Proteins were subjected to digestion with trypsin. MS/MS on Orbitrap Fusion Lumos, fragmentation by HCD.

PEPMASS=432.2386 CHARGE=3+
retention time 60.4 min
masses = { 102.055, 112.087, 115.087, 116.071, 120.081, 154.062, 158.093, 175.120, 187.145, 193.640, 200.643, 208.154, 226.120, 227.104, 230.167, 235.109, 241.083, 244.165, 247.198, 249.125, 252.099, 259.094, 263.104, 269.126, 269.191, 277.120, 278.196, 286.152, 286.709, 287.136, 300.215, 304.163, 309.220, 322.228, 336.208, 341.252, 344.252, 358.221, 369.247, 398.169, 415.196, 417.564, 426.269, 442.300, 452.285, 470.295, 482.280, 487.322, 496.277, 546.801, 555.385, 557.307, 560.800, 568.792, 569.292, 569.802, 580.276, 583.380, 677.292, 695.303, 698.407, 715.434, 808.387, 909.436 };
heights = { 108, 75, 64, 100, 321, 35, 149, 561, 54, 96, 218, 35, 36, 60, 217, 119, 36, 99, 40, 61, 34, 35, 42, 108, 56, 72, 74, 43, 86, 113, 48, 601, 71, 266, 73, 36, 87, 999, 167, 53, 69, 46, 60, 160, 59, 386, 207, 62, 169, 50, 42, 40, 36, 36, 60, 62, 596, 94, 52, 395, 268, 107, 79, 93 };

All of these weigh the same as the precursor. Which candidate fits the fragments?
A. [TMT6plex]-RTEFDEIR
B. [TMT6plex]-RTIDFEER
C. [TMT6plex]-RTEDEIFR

Answer: B

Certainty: firm
Ion assignments:
102.055  immonium E
112.087  immonium R-NH3
120.081  immonium F
158.093  y1-NH3
175.120  y1
193.640  b1++
235.109  int DF-CO
241.083  int EE-H2O
244.165  b2++
249.125  int FE-CO
259.094  int EE
263.104  int DF
277.120  int FE
286.152  y2-H2O
287.136  y2-NH3
304.163  y2
358.221  b4++
415.196  y3-H2O
470.295  b2-NH3
487.322  b2
496.277  b6++
560.800  b7++
580.276  y4
583.380  b3-NH3
677.292  y5-H2O
695.303  y5
698.407  b4-NH3
715.434  b4
808.387  y6
909.436  y7